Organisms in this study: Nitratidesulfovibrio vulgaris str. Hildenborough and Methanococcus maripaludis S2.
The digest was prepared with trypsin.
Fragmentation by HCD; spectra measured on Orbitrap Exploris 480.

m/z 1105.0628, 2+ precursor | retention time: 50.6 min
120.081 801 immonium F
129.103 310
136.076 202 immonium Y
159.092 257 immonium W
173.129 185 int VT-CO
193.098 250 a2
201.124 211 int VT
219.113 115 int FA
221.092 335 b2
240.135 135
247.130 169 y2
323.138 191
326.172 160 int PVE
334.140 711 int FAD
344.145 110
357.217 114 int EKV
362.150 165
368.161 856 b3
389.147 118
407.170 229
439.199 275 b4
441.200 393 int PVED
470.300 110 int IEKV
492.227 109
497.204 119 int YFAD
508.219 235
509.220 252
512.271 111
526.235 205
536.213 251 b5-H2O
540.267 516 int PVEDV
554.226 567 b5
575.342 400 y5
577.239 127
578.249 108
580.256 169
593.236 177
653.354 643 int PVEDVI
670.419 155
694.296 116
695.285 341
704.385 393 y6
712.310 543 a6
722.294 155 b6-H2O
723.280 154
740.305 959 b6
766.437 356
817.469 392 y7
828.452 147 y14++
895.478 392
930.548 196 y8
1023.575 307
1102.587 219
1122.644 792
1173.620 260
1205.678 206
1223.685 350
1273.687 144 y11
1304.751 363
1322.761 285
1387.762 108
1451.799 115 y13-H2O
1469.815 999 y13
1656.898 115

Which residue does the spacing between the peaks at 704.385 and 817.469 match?
The gap is 113.084, which matches leucine or isoleucine (L/I), residue mass 113.084.

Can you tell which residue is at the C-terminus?
Residue: glutamate (E).

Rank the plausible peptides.
GYFADWPVEDVIIEKVTVE [99%]
Looks chimeric with: IDDYIAMTIAGSVGDAQSLIR, 2+, precursor 1105.07. Ions: b3 at 344.145; y11 at 1102.587; y12 at 1173.620; y14 at 1387.762